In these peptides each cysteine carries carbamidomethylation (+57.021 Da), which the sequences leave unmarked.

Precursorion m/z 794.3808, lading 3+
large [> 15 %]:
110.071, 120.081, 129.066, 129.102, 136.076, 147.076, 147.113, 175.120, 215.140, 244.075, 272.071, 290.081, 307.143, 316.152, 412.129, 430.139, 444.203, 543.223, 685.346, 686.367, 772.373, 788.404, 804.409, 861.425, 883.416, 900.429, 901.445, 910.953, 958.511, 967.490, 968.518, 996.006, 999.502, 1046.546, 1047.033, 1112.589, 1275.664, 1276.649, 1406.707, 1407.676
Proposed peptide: ECTGLVDSLMYIVQSQIHCK [0.99]
Modifications: only the fixed ones
Elemental formula: C101H165N27O33S3
Calculated monoisotopic mass: 2380.1225 Da
Mass error: -0.8 ppm
Backbone bonds with an ion: 15 of 19
Measured neutral mass: 2380.121 Da
Peaks accounted for:
110.07 imm. H
129.10 y1-H2O
136.08 imm. Y
147.11 y1
272.07 b2-H2O
290.08 b2
307.14 y2
316.15 DSL internal
430.14 b4-H2O
444.20 y3
543.22 b5-H2O
685.35 y5
772.37 y6
861.43 y14^2
883.42 y7-NH3
900.43 y7
910.95 y15^2
958.51 y16-H2O^2
967.49 y16^2
996.01 y17^2
999.50 y8
1046.55 y18^2
1112.59 y9
1275.66 y10
1406.71 y11

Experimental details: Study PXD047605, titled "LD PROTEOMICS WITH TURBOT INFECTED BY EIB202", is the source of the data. Sample species: Scophthalmus maximus. Sample details: material: liver lipid droplets; time: 48 hours post-injection; treatment: PBS injection (control). The sample was digested using trypsin. Acquired on Q Exactive HF with HCD.